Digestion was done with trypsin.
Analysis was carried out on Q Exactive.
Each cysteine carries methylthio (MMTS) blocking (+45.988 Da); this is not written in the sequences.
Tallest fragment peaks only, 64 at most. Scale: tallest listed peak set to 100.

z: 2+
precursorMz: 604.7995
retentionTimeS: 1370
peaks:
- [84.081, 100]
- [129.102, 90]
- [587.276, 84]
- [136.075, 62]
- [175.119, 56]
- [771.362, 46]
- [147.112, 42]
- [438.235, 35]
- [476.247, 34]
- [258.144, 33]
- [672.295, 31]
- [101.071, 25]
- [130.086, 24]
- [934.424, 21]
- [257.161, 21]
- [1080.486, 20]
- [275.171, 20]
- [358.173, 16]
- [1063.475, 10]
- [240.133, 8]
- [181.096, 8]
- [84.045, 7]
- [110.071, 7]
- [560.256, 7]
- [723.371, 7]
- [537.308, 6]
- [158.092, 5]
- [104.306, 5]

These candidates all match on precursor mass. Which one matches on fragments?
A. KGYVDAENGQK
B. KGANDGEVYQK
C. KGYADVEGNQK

B: KGANDGEVYQK.

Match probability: 0.99
Ions assigned: 84.081 (imm. K-17), 129.102 (y1-18), 136.075 (imm. Y), 771.362 (b8), 147.112 (y1), 438.235 (y3), 258.144 (y2-17), 672.295 (b7), 101.071 (imm. Q), 130.086 (y1-17), 934.424 (b9), 257.161 (b3), 1080.486 (y10), 275.171 (y2), 1063.475 (y10-17), 240.133 (b3-17), 84.045 (imm. E-18), 723.371 (y6), 537.308 (y4)